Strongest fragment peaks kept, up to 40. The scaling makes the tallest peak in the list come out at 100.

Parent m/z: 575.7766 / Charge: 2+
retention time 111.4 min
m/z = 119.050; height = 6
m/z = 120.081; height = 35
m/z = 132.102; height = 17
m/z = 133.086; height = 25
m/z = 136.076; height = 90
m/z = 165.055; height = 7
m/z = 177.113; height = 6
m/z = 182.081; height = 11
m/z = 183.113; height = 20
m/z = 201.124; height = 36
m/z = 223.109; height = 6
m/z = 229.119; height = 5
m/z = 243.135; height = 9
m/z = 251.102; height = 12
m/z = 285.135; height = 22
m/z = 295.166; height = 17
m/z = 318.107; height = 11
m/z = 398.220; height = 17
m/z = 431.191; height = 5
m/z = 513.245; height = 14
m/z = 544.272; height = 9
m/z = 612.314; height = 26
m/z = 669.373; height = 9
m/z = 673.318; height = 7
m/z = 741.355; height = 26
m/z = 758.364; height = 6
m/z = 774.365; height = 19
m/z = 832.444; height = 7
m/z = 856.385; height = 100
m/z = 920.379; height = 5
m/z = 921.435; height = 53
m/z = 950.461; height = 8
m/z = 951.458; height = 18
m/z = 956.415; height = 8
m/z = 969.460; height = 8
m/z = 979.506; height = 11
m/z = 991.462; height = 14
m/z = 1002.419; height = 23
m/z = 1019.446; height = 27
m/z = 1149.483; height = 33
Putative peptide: FHLDVEDYL [99%]
Mass error: +3.8 ppm
Matched intensity: 55%
Cleavages seen: 7 of 8
Organism: Homo sapiens
Observed mass: 1149.539 Da
Stretches of unproven order: F1-H2
Identified fragments: y(1) 132.102; y(2) 295.166; b(2) 285.135; b(3) 398.220; b(4) 513.245; b(5) 612.314; b(6) 741.355; b(7) 856.385; b(8) 1019.446; int. LD-CO 201.124; int. LD 229.119; Imm-F 120.081; Imm-Y 136.076

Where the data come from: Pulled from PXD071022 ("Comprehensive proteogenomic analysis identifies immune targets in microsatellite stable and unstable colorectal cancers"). The sample derives from Homo sapiens. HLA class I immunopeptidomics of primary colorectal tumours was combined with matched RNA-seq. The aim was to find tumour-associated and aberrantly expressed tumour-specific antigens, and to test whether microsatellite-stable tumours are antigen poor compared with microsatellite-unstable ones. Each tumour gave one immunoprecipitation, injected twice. The sample: material: primary tumor tissue (colon); clinical group: colorectal adenocarcinoma; extract: HLA class I peptides (W6/32 immunoprecipitation). Digestion: none; peptides measured without protease treatment. Mass spectrometer used: Orbitrap Ascend.